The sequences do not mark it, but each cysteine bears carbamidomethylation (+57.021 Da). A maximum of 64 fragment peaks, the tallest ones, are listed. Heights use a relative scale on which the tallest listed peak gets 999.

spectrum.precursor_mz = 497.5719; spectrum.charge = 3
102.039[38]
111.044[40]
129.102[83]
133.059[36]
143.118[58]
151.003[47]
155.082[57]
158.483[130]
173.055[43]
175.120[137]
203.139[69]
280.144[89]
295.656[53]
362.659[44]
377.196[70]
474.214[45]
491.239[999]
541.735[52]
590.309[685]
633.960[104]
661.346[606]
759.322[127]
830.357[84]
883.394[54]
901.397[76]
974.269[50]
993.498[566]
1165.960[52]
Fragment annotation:
175.120: y1
377.196: y3
491.239: y4
590.309: y5
295.656: y5^2
661.346: y6
173.055: b2
759.322: b8
830.357: b9
901.397: b10
474.214: y4-NH3
883.394: b10-H2O
Peptide call: GDKNTADGAAVNAMR (prob. 99%)
Modified residues: none
Share of listed intensity explained: 66%
Backbone bonds with an ion: 7 of 14
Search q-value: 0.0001
Protein match: Fructose-1,6-bisphosphatase 1 class 2 (glpX, P0A9C9)
Location: 27-41
Taxon: Escherichia coli
Observed mass: 1489.694 Da
Residues whose order the peaks leave open: G1-D2, K3-G8, A13-M14

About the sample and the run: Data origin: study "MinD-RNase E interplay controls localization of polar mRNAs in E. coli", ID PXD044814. Species: Escherichia coli. Experimental condition: strain: chi1488 (minicell-producing); material: minicells (cell poles); extract: anti-GFP pull-down of MS2-GFP-bound RNA, on-bead tryptic digest. Proteolysis: trypsin. Instrument: Q Exactive Plus. These are deconvoluted peaks, so an ion of higher charge, the precursor included, can appear at its 1+ m/z.